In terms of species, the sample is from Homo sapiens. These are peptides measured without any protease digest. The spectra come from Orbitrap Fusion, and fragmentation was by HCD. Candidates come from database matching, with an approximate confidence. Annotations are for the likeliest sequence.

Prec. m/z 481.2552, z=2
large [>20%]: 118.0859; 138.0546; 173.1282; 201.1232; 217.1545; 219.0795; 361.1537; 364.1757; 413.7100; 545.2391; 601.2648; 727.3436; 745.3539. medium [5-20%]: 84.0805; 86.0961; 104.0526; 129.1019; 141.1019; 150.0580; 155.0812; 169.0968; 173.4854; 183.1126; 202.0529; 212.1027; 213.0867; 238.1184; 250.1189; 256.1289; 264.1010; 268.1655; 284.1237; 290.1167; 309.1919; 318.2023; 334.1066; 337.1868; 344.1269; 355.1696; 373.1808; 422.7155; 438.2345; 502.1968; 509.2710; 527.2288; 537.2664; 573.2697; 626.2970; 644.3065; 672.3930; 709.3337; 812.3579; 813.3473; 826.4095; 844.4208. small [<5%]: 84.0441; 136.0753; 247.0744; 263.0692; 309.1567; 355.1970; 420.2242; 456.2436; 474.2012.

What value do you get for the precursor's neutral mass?
Computed: 960.496 Da. Method: (m/z − 1.00728) × 2.

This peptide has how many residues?
Its length is 10 residues.

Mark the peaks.
118.0859 is y1, 217.1545 is y2, 318.2023 is y3, 672.3930 is y7, 219.0795 is b2, 290.1167 is b3, 545.2391 is b6, 644.3065 is b7, 745.3539 is b8, 844.4208 is b9, 155.0812 is b2-CH4SO, 527.2288 is b6-H2O, 626.2970 is b7-H2O, 727.3436 is b8-H2O, 826.4095 is b9-H2O, 238.1184 is internal PGT-H2O, 256.1289 is internal PGT, 355.1970 is internal PGTV, 456.2436 is internal PGTVT, 104.0526 is Imm-M

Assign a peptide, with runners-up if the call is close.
{"AM[+15.9949]APGTVTVV": "secure, 99%"}
Likely also present: AM[+15.9949]DPAVPNM (2+, m/z 481.21): 150.0580 is y1, 264.1010 is y2, 334.1066 is b3, 361.1537 is y3, 502.1968 is b5, 601.2648 is b6, 812.3579 is b8